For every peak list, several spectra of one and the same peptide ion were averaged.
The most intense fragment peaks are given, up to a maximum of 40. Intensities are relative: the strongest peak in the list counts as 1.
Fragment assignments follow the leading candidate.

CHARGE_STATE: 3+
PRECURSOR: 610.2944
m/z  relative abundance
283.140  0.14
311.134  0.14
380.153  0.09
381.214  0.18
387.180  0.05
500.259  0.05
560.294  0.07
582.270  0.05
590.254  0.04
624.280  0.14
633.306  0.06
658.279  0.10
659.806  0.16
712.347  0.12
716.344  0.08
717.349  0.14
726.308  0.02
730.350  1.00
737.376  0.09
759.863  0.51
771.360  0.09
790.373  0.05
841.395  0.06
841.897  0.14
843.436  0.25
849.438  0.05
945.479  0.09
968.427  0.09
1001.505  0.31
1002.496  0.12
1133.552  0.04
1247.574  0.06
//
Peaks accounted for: 381.214 [y(3)]; 633.306 [y(5)]; 730.350 [y(6)]; 843.436 [y(7)]; 1001.505 [y(9)]; 1247.574 [y(11)]; 624.280 [y(11)²⁺]; 659.806 [y(12)²⁺]; 716.344 [y(13)²⁺]; 759.863 [y(14)²⁺]; 841.395 [y(15)²⁺]; 311.134 [b(2)]; 582.270 [b(5)]; 841.897 [b(15)²⁺]; 500.259 [y(4)-H2O]; 712.347 [y(6)-H2O]; 380.153 [b(3)-H2O]; 968.427 [b(9)-H2O]; 283.140 [a(2)]; 387.180 [int(SLAD)]; 1002.496 [y(9) isotope]
Possible peptides:
  FYSLADMGTLPDHPHK | 0.99
PTMs: none
Calculated mass: 1827.8614 Da
Order not shown by the fragments: D6-M7, G8-T9, D12-H13, P14-H15

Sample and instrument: Origin (species): Zea mays. Peptides were fragmented with CID.